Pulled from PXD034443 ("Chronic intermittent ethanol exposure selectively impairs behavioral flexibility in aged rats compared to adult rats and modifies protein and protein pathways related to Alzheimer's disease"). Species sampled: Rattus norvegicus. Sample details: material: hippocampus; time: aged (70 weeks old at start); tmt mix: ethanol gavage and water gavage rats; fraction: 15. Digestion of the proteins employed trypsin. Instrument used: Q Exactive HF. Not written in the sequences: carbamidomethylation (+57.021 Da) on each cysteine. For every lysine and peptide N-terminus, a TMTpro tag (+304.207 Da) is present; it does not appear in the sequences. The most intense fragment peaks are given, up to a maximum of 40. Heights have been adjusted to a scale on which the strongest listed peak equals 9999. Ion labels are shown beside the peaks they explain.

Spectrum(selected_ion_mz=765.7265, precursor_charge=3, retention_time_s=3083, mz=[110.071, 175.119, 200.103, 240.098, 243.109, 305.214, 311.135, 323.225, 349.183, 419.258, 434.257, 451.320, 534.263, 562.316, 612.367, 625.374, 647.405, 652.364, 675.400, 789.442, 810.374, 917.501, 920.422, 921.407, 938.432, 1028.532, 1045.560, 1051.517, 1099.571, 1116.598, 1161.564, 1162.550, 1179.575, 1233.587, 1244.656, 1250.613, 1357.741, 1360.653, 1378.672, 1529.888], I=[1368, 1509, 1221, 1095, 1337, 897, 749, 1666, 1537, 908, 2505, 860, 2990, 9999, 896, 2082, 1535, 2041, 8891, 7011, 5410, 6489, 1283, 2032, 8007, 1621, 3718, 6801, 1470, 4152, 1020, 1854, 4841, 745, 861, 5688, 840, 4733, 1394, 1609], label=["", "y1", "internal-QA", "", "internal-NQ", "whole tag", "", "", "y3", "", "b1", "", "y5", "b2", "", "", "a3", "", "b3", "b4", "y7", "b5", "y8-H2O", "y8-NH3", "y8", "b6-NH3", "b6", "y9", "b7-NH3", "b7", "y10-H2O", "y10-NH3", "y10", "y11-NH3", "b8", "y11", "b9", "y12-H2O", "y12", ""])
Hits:
1. EQINQQAQLQEFGQSSR (99%)
Modified residues: only the fixed ones | Theoretical neutral mass: 2294.1576 Da | Mass error: +0.0 ppm | Bond coverage: 13 of 16 | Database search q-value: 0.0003 | Source protein: Ubiquitin carboxyl-terminal hydrolase 34 (Usp34, A0A8I5ZVK3) | Position in protein: 1292-1308 | Measured neutral mass: 2294.158 Da